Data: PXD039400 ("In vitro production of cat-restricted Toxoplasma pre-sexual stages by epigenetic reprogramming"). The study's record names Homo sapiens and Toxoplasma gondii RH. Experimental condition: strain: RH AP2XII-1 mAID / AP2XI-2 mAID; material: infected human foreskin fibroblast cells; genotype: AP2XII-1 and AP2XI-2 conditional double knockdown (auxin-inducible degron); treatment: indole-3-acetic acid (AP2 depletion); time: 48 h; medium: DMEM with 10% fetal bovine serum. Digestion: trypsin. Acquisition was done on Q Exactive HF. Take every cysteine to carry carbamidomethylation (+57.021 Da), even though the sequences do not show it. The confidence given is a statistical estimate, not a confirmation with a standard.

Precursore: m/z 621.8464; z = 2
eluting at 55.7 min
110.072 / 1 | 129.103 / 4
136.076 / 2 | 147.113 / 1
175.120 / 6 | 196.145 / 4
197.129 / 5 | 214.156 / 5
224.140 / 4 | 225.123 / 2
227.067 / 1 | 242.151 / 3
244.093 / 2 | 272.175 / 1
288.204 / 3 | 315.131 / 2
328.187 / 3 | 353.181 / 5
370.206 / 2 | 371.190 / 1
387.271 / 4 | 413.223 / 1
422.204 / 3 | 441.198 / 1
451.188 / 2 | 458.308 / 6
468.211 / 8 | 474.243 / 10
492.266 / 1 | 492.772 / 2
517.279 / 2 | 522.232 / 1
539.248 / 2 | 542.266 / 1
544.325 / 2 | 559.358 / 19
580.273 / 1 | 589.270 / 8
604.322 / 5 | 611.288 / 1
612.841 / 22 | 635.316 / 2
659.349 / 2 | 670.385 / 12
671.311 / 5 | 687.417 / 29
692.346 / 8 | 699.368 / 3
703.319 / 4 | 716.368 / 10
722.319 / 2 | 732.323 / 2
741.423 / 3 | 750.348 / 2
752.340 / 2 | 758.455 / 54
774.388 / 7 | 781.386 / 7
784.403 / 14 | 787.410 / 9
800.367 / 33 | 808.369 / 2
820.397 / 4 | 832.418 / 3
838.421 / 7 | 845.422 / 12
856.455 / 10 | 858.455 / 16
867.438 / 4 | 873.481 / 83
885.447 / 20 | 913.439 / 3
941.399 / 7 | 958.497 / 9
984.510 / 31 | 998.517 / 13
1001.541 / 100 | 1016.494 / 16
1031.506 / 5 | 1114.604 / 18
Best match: QLQDAQTAVLR
Reliability: 99%
Chemical formula: C52H91N17O18
Mass error: +4.4 ppm
Intensity explained: 57%
Cleavages seen: 9 of 10
Protein: Uncharacterized protein (BN1205_013070, B9PYE0)
Location: 284-294
Species: Toxoplasma gondii
Ion assignments:
- 175.120: y1
- 288.204: y2
- 387.271: y3
- 458.308: y4
- 559.358: y5
- 687.417: y6
- 758.455: y7
- 873.481: y8
- 1001.541: y9
- 242.151: b2
- 370.206: b3
- 670.385: y6-NH3
- 741.423: y7-NH3
- 856.455: y8-NH3
- 984.510: y9-NH3
- 492.266: y9-H2O++
- 224.140: b2-H2O
- 225.123: b2-NH3
- 353.181: b3-NH3
- 468.211: b4-NH3
- 539.248: b5-NH3
- 214.156: a2
- 612.841: p-H2O++
- 244.093: int(QD)
- 315.131: int(QDA)
- 492.772: y9-H2O++ isotope